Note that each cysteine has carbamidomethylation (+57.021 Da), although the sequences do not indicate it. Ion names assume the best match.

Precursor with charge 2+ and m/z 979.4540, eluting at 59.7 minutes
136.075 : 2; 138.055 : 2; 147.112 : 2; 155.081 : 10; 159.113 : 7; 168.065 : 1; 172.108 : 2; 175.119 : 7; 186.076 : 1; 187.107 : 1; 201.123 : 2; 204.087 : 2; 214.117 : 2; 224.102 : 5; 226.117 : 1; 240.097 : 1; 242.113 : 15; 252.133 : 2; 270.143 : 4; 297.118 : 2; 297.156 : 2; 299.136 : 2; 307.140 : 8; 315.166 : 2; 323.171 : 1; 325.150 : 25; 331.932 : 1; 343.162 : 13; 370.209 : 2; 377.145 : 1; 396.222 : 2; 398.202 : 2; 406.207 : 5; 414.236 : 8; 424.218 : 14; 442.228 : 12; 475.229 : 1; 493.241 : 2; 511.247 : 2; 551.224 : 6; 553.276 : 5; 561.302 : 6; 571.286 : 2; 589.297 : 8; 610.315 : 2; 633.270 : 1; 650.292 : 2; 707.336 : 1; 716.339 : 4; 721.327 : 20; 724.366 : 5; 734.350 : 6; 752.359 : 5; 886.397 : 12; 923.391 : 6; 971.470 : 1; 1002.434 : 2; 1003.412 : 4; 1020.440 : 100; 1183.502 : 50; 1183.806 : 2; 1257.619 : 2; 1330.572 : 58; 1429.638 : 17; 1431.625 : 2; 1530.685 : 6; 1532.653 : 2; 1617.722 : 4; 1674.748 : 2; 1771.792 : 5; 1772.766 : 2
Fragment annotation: y1+ +R = 175.12 | y4+ +SCE = 551.22 | y5+ +V = 650.29 | y6+ +A = 721.33 | y8+ +SD = 923.39 | y9+ +P = 1020.44 | y10+ +Y = 1183.50 | y11+ +F = 1330.57 | y12+ +V = 1429.64 | y13+ +T = 1530.69 | y14+ +S = 1617.72 | y15+ +G = 1674.75 | y16+ +P = 1771.79 | y16++ = 886.40 | b2+ +SV = 187.11 | y5-NH3+ = 633.27 | y9-H2O+ = 1002.43 | y9-NH3+ = 1003.41 | b4-H2O+ = 323.17 | b6-H2O+ = 511.25 | b7-H2O+ = 610.32 | a2+ = 159.11 | int PG = 155.08 | int TV = 201.12 | int PGS-H2O = 224.10 | int PGS = 242.11 | int PGST = 343.16 | int PGSTV = 442.23 | int PGSTVF = 589.30 | immonium Y = 136.08
Top candidate: SVPGSTVFYPSDAVSCER
Reliability: 99%
Theoretical neutral mass: 1956.8887 Da; Error: +2.4 ppm; Explained intensity: 73%; Cleavages seen: 13 of 17; Stretches of unproven order: S1-V2, S11-D12, S15-E17

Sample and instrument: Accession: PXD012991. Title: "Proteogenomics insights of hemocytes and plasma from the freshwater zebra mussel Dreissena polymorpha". Organism(s): Dreissena polymorpha. Digestion enzyme: trypsin. The spectra were recorded on Q Exactive.